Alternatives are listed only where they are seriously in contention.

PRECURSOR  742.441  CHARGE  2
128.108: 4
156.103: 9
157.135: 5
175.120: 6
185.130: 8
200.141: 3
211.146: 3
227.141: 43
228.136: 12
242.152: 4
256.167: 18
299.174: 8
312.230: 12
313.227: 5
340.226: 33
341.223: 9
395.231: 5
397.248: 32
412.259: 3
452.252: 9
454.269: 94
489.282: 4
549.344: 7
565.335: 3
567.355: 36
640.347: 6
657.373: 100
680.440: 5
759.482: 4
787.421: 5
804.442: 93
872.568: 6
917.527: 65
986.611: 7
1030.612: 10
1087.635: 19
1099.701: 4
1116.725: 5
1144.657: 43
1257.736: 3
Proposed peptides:
* [Acetyl]-IALGGLLFPASNLR, probability 0.99
PTMs: acetylation on the N-terminus | Elemental formula: C69H114N18O18 | Monoisotopic mass: 1482.8558 Da | Matched intensity: 90% | Order not fixed by the main ion series: P9-A10, S11-L13
Fragment assignments: a1 (128.108) | b1 (156.103) | AL-CO internal (157.135) | y1 (175.120) | AL internal (185.130) | NL-CO internal (200.141) | b2 (227.141) | NL internal (228.136) | ALG internal (242.152) | ALGG internal (299.174) | a3 (312.230) | b3 (340.226) | LGGL internal (341.223) | b4 (397.248) | b5 (454.269) | y4 (489.282) | b6-H2O (549.344) | b6 (567.355) | y6-NH3 (640.347) | y6 (657.373) | b7 (680.440) | y7-NH3 (787.421) | y7 (804.442) | y8 (917.527) | y9 (1030.612) | y10 (1087.635) | y11 (1144.657) | y12 (1257.736)

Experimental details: Source species: Homo sapiens. The protein sample was treated with trypsin for digestion. Acquired with HCD fragmentation.